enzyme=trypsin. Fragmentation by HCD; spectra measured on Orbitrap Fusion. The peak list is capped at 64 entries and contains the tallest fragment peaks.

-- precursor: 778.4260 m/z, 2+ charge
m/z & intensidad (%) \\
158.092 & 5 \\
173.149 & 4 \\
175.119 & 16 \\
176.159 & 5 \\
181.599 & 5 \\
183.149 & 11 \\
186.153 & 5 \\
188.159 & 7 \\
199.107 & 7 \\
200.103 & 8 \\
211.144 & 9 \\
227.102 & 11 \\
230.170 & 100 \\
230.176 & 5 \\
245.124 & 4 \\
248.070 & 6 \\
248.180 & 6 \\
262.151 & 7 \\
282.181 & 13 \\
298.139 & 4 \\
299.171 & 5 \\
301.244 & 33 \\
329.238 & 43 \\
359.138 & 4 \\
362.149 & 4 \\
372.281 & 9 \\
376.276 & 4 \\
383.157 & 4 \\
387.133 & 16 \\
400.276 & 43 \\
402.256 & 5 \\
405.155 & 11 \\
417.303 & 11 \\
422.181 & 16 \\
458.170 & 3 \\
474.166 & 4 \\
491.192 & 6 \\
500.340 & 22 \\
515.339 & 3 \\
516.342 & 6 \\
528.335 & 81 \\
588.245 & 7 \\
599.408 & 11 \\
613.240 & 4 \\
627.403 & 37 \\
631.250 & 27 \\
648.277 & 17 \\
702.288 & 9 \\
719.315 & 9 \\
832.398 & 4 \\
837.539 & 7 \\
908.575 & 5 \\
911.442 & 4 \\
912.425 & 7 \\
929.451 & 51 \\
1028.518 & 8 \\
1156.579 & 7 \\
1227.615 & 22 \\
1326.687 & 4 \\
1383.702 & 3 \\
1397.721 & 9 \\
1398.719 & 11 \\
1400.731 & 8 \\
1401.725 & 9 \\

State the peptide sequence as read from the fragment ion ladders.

The neutral mass is 1554.837 Da for the 2+ precursor at m/z 778.4260.

y ladder, read from the C-terminal end, beginning with water plus a proton (19.018):
y1 175.119: +156.101 = R
y2 262.151: +87.032 = S
y3 422.181: +160.030 = C(+57.02)
y5 648.277: +226.096 = a gap consistent with E + P
y6 719.315: +71.038 = A
y7 832.398: +113.083 = L/I
y8 929.451: +97.053 = P
y9 1028.518: +99.067 = V
y10 1156.579: +128.061 = Q
y11 1227.615: +71.036 = A
From the last y ion to the intact peptide (MH+): 328.23 = V with the terminal +229.16

The b series goes from the N-terminus, and its starting value is a proton (1.007):
b1 329.238: +328.231 = V with the terminal +229.16
b2 400.276: +71.038 = A
b3 528.335: +128.059 = Q
b4 627.403: +99.068 = V
b6 837.539: +210.136 = a gap consistent with L/I + P
b7 908.575: +71.036 = A

These steps get as far as (+229.16)-VAQVPLA<226.096>C(+57.02)SR, leaving the gaps open. Read L as L or I.

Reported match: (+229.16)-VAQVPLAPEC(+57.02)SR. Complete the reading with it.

PE accounts for the 226.096 gap (calc. 226.095).
Total: 1554.839 Da calculated, 1554.837 Da from the precursor.

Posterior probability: 99%
Assigned peaks:
- 230.170: tag ion
- 528.335: b3
- 929.451: y8
- 400.276: b2
- 329.238: b1
- 627.403: b4
- 301.244: a1
- 631.250: y5-NH3
- 500.340: a3
- 1227.615: y11
- 648.277: y5
- 422.181: y3
- 387.133: int(PEC(+57.02))
- 175.119: y1
- 282.181: int(PLA)
- 227.102: int(PE)
- 183.149: int(PL-CO)
- 405.155: y3-NH3
- 599.408: a4
- 719.315: y6
- 702.288: y6-NH3
- 372.281: a2
- 211.144: int(PL)
- 200.103: int(AQ)
- 1028.518: y9
- 912.425: y8-NH3
- 262.151: y2
- 837.539: b6
- 199.107: int(PE-CO)
- 1156.579: y10
- 248.070: int(C(+57.02)S)
- 158.092: y1-NH3
- 908.575: b7
- 299.171: int(AQV)
- 298.139: int(APE)
- 245.124: y2-NH3
- 832.398: y7
- 474.166: int(PEC(+57.02)S)
- 911.442: y8-H2O
- 458.170: int(APEC(+57.02))